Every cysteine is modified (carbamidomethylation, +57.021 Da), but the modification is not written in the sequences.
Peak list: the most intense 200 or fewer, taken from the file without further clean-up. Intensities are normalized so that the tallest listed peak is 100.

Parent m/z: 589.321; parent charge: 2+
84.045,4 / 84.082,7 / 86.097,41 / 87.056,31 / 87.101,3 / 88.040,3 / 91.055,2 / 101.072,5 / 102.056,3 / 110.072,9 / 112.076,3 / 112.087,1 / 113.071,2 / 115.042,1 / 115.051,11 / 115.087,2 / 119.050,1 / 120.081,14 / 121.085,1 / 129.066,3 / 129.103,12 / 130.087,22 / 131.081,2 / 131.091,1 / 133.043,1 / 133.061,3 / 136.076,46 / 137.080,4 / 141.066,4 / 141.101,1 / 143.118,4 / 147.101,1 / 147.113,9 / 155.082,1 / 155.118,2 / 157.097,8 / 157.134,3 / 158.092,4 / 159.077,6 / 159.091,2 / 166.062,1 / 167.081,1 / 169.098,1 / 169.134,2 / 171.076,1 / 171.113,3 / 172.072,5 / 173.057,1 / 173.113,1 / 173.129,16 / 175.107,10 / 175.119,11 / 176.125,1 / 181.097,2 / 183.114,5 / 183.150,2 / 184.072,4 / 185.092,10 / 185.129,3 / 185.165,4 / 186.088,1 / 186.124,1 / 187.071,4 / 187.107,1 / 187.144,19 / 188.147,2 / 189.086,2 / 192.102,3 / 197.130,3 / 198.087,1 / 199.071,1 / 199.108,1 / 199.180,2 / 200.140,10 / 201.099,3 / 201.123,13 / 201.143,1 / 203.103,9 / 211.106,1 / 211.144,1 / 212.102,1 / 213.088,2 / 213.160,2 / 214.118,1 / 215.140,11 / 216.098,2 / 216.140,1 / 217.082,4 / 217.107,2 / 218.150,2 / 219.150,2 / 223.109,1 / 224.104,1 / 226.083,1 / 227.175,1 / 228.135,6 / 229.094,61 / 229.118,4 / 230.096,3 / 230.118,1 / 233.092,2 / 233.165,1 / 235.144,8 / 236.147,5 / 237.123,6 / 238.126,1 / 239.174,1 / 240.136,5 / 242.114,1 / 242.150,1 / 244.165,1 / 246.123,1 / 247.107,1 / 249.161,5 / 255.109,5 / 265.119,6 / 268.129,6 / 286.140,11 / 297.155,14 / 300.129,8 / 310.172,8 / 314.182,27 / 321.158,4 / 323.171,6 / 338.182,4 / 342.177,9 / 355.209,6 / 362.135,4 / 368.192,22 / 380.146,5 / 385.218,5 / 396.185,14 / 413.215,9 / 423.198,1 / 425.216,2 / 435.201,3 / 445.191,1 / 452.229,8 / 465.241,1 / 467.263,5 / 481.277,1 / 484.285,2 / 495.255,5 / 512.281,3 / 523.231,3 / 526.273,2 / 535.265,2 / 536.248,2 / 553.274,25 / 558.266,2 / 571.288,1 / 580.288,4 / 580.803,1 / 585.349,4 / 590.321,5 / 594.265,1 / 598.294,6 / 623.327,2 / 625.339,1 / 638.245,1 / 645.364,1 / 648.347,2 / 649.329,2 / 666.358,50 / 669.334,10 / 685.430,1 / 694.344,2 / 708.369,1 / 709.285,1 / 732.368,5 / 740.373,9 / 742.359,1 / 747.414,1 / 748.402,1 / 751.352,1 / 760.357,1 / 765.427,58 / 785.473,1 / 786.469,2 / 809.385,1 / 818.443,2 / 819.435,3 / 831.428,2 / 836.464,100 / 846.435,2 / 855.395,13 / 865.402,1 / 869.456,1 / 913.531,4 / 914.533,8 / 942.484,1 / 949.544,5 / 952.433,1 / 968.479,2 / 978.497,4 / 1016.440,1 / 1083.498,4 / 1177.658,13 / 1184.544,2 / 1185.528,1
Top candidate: GGNIAVLTNYR
P(correct): 0.99
Modifications: none | Chemical formula: C51H84N16O16 | Bond coverage: 9 of 10 | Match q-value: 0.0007 | Protein: Uncharacterized protein (SMACR_00736, A0A8S9A4V8) | Neutral mass: 1176.627 Da | Order taken from the database: none
Matched peaks: 86.097 [imm(L/I)], 87.056 [a2], 87.101 [imm(L/I)+i], 112.087 [imm(R-17)], 115.051 [b2], 136.076 [imm(Y)], 137.080 [imm(Y)+i], 143.118 [internal AV-28], 157.134 [internal IA-28], 158.092 [y1-17], 171.113 [internal AV], 172.072 [internal GN], 175.119 [y1], 176.125 [y1+i], 185.129 [internal IA], 185.165 [internal VL-28], 187.144 [internal LT-28], 188.147 [internal LT-28+i], 197.130 [internal LT-18], 198.087 [internal TN-18], 200.140 [internal NI-28], 201.099 [a3], 201.143 [internal NI-28+i], 213.160 [internal VL], 215.140 [internal LT], 216.098 [internal TN], 228.135 [internal NI], 229.094 [b3], 230.096 [b3+i], 314.182 [a4], 321.158 [y2-17], 338.182 [y2], 342.177 [b4], 385.218 [a5], 396.185 [b5-17], 413.215 [b5], 435.201 [y3-17], 452.229 [y3], 495.255 [b6-17], 512.281 [b6], 535.265 [y4-18], 536.248 [y4-17], 553.274 [y4], 580.803 [precursor-17(2+)], 648.347 [y5-18], 649.329 [y5-17], 666.358 [y5], 747.414 [y6-18], 748.402 [y6-17], 765.427 [y6], 819.435 [y7-17], 836.464 [y7], 949.544 [y8]

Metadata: Material from Sordaria macrospora was analysed. Experimental condition: material: mycelium; medium: Sordaria Westergaard's medium with 50 nM biotin and 40 mg/L arginine; time: 4 days growth; treatment: biotin boost 10 µM, 30 min; extract: biotin affinity purification (Strep-Tactin). enzyme=trypsin. Run on Q Exactive HF. Peaks come from MaxQuant's processed lists, in which most multiply charged fragments are given as 1+.